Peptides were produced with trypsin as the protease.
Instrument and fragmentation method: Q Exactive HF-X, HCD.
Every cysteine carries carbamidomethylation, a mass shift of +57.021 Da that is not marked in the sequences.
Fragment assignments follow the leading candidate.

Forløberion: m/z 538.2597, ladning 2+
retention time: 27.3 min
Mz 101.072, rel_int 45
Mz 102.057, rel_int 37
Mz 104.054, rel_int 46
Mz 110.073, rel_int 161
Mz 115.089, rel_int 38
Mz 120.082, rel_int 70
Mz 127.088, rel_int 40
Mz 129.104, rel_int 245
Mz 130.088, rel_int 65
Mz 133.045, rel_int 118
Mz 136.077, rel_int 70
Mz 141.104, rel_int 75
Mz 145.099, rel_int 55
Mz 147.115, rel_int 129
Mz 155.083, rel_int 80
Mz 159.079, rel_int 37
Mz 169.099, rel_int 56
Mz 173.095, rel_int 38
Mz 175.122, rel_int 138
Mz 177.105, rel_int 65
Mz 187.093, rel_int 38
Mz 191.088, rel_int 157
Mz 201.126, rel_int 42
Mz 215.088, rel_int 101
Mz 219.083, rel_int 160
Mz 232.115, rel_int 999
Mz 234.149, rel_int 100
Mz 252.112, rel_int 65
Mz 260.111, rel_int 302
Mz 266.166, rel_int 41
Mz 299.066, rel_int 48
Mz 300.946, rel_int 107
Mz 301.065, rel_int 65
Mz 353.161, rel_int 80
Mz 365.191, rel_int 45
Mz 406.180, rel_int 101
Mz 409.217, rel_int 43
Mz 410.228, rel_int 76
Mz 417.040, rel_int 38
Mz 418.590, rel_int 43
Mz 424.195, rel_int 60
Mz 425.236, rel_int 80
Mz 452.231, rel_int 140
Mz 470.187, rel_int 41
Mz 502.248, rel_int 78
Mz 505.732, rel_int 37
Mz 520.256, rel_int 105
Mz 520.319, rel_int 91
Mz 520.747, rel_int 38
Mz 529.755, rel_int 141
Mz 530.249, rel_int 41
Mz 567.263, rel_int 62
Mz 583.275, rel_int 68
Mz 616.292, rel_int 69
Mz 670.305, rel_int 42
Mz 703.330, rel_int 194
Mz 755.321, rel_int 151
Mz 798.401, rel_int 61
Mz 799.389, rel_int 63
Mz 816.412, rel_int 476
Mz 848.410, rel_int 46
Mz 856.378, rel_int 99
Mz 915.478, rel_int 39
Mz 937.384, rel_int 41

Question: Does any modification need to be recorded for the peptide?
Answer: No, none.

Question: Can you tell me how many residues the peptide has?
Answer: 9 residues.

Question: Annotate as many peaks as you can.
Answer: 147.12 y1 +K, 234.15 y2 +S, 365.19 y3 +M, 502.25 y4 +H, 616.29 y5 +N, 703.33 y6 +S, 816.41 y7 +L, 915.48 y8 +V, 260.11 b2 +CV, 129.10 y1-18, 130.09 y1-17, 798.40 y7-18, 799.39 y7-17, 133.05 a1, 232.12 a2, 529.76 precursor-17^2, 191.09 int MS-28, 201.13 int LS, 219.08 int MS, 252.11 int NH, 452.23 int LSNH, 470.19 int SNHM, 104.05 imm. M, 110.07 imm. H

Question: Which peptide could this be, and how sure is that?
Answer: {"CVLSNHMSK": 0.90}

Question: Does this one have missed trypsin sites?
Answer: It has none.

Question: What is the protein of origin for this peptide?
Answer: Collagenase-like protease (yrrO, A0A1D2LTC6, Brochothrix thermosphacta), residues 180 to 188.

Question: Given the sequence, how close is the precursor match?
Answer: With a calculated m/z of 538.2548, the error comes to +9.1 ppm.

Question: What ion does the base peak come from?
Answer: At m/z 232.115 the ion is a2, which denotes the first 2 residues (CV), charge 1+, minus CO.